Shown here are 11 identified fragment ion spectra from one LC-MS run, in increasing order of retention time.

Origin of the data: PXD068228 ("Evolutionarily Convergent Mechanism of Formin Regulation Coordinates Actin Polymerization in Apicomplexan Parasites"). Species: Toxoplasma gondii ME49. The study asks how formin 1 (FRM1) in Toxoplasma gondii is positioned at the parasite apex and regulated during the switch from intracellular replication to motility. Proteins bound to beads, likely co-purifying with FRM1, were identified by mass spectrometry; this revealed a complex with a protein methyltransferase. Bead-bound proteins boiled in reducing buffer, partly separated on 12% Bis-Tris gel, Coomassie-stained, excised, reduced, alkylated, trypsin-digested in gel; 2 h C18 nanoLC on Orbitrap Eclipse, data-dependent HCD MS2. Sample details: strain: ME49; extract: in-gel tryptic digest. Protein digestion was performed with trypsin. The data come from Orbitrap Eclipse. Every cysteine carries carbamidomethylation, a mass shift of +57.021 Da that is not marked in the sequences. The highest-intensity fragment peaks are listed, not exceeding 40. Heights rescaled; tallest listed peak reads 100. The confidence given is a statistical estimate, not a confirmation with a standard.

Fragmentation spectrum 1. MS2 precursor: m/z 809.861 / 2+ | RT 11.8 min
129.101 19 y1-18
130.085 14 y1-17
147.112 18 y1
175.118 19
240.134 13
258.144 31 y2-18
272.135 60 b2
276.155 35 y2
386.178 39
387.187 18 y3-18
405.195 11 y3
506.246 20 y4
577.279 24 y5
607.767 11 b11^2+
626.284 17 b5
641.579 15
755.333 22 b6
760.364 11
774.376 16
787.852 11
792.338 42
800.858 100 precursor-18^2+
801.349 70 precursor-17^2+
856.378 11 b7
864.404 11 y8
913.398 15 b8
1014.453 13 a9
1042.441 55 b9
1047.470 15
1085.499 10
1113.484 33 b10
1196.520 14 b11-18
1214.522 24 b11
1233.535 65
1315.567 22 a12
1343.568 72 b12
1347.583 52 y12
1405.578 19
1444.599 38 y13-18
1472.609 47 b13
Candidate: RDPQEETGEATEEK (99%)
Formula: C64H103N19O30
Calculated mass: 1617.7118 Da
Protein: Transmembrane 9 superfamily member (TGME49_283730, S8FBC1)
Neutral mass: 1617.707 Da

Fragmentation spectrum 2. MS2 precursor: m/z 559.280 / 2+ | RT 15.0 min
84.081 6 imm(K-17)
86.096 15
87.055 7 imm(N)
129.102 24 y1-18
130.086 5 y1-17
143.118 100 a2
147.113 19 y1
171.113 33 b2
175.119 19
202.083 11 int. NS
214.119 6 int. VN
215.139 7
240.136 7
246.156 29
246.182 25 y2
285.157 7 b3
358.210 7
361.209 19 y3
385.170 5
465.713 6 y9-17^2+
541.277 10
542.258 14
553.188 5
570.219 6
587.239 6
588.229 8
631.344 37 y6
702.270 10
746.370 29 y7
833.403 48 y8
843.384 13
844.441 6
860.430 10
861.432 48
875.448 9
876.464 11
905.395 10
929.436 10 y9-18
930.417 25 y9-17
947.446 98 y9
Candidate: AVNSDGNVDVK (99%)
Formula: C45H76N14O19
Calculated mass: 1116.5411 Da
Protein: Perforin-like protein PLP1 (PLP1, S8F8Y9)
Neutral mass: 1116.545 Da

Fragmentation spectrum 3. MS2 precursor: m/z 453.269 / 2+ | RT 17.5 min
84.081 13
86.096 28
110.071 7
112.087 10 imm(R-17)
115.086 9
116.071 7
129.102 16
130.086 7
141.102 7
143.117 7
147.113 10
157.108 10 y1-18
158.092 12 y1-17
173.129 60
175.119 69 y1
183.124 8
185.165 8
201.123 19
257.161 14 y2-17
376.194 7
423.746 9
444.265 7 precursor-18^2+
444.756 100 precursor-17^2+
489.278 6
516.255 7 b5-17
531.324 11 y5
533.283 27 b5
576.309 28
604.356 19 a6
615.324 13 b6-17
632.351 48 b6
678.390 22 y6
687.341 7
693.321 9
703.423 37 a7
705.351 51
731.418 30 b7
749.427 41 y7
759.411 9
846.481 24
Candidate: RAFSAVVR (99%)
Formula: C40H68N14O10
Calculated mass: 904.5243 Da
Protein: Cell-cycle-control protein (Translation regulation), putative (TGME49_320430, A0A125YY09)
Neutral mass: 904.523 Da

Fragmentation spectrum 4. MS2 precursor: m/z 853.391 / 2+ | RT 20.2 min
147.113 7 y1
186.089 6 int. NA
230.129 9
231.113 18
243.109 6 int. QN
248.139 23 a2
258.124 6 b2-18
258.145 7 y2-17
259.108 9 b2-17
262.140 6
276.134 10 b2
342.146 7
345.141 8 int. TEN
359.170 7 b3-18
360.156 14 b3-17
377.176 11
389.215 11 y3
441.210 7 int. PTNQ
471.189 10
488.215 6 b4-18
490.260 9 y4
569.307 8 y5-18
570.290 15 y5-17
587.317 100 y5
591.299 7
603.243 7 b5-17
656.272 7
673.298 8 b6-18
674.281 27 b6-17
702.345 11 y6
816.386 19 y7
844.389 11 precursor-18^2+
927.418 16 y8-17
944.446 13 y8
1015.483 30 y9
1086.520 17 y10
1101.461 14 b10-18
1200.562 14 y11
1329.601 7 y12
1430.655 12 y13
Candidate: QFTENAAQNDPTNQK (99%)
Formula: C70H108N22O28
Calculated mass: 1704.7703 Da
Protein: Uncharacterized protein (TGME49_221870, S8GJI9)
Neutral mass: 1704.767 Da

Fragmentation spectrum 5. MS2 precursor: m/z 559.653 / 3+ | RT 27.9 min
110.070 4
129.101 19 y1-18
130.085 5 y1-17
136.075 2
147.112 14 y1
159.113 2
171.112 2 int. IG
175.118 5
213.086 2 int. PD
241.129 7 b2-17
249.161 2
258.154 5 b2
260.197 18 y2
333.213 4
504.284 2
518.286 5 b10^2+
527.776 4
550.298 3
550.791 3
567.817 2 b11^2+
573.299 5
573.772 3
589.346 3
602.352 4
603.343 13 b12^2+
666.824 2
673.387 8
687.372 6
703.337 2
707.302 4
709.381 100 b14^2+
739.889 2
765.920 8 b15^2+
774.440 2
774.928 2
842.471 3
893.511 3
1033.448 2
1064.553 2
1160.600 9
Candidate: TRPIGRPAGEVAPDLK (90%)
Formula: C73H125N23O22
Calculated mass: 1675.9370 Da
Protein: Uncharacterized protein (TGME49_291880, S8EXB5)
Neutral mass: 1675.937 Da

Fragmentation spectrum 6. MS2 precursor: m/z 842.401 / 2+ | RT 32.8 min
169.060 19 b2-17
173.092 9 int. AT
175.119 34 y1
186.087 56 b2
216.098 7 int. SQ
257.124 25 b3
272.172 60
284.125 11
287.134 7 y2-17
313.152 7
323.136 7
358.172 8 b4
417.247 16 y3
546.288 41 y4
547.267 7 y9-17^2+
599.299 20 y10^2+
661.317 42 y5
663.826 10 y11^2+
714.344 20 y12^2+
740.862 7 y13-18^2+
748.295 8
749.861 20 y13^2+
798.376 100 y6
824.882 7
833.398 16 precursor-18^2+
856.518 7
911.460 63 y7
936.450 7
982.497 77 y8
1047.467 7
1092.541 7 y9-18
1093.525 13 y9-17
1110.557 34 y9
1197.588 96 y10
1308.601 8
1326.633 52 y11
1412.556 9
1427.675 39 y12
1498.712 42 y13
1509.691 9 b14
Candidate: GQATESQALHDELER (99%)
Formula: C68H110N22O28
Calculated mass: 1682.7860 Da
Protein: Uncharacterized protein (TGME49_265840, S8G7H9)
Neutral mass: 1682.787 Da

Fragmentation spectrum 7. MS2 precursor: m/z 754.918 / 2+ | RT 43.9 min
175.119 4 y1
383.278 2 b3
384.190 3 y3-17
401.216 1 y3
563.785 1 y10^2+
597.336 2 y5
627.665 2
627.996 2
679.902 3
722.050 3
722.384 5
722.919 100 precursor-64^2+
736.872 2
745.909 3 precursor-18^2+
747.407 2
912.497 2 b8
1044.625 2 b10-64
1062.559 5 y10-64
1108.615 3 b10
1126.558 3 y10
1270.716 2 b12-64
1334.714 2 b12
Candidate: LLRPM[Oxidation]EGVPVPER (90%)
Formula: C66H113N19O19S
Calculated mass: 1507.8181 Da
Protein: Ribosomal protein RPL7 (RPL7, A0A125YUF7)
Neutral mass: 1507.821 Da

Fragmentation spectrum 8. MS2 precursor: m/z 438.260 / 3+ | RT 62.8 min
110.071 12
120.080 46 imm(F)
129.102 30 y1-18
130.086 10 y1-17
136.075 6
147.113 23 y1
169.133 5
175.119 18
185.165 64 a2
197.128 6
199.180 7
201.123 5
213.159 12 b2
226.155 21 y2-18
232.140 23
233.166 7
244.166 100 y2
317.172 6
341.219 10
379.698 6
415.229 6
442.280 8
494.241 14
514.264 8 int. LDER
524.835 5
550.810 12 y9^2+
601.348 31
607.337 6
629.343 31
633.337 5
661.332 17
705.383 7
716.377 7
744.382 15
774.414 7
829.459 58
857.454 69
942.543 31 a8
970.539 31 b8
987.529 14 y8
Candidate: VILDERFPVPK (99%)
Formula: C62H101N15O16
Calculated mass: 1311.7551 Da
Protein: Protein transport protein SEC23 (TGME49_291680, A0A125YTJ1)
Neutral mass: 1311.758 Da

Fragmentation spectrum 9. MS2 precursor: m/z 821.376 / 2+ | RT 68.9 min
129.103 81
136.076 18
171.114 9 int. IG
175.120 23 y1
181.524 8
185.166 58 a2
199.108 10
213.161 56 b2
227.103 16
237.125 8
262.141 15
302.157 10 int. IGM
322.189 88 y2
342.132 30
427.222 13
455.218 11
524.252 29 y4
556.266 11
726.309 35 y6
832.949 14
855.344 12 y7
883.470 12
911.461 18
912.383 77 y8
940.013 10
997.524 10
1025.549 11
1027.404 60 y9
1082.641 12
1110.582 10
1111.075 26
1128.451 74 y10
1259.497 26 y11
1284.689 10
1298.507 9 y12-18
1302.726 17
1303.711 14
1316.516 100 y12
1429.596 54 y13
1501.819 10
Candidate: LVIGMTDGESDSDFR (99%)
Formula: C68H108N18O27S
Calculated mass: 1640.7352 Da
Protein: Microneme protein MIC2 (MIC2, S8F9G8)
Neutral mass: 1640.737 Da

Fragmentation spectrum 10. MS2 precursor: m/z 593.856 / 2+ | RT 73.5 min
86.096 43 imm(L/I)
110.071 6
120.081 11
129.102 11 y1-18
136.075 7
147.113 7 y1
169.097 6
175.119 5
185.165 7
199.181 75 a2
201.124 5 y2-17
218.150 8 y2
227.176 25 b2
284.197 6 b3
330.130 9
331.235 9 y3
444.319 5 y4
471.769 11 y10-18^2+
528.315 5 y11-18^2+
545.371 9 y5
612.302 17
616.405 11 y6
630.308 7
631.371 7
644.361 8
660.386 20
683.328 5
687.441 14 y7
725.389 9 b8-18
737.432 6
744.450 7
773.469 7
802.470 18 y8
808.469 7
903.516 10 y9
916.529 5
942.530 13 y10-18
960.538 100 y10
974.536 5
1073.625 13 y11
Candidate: LLGTDAATLLAK (99%)
Formula: C53H95N13O17
Calculated mass: 1185.6969 Da
Protein: Non-specific serine/threonine protein kinase (TGME49_268370, S8F440)
Neutral mass: 1185.697 Da

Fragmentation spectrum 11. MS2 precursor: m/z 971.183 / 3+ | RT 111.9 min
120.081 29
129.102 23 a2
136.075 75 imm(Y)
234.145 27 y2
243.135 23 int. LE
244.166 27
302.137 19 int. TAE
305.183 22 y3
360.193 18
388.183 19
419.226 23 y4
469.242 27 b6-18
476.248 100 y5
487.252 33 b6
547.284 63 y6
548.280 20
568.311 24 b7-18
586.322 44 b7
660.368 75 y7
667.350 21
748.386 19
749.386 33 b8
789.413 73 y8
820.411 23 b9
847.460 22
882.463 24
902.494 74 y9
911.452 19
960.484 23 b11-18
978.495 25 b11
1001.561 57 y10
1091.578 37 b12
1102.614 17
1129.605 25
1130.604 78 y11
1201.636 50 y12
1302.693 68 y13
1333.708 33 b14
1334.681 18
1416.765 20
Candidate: VGSTAAVYASAILEYLTAEVLELAGNASK (99%)
Formula: C130H211N31O44
Calculated mass: 2910.5226 Da
Protein: Histone H2A (TGME49_300200, A0A125YP81)
Neutral mass: 2910.527 Da